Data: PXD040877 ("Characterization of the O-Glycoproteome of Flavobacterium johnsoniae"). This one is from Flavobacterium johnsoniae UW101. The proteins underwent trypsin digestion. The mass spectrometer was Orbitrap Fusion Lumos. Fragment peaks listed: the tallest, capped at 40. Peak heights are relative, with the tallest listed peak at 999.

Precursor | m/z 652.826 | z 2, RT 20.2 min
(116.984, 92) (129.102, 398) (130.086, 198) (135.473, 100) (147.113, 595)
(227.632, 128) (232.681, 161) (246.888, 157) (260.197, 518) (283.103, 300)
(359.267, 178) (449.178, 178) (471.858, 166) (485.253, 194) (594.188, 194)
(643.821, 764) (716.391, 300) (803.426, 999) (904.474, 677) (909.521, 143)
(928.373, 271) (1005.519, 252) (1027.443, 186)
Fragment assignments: 147.11 (y1) | 260.20 (y2) | 359.27 (y3) | 716.39 (y6) | 803.43 (y7) | 904.47 (y8) | 1005.52 (y9) | 129.10 (y1-H2O) | 130.09 (y1-NH3) | 283.10 (b3-NH3) | 928.37 (b9-H2O) | 1027.44 (b10-H2O) | 643.82 (prec-H2O++)
Likeliest peptide: QGNTTSNNEVLK
How sure: 0.99
Formula: C52H89N17O22
Bond coverage: 7 of 11
Neutral mass: 1303.637 Da
Stretches of unproven order: Q1-N3, N7-E9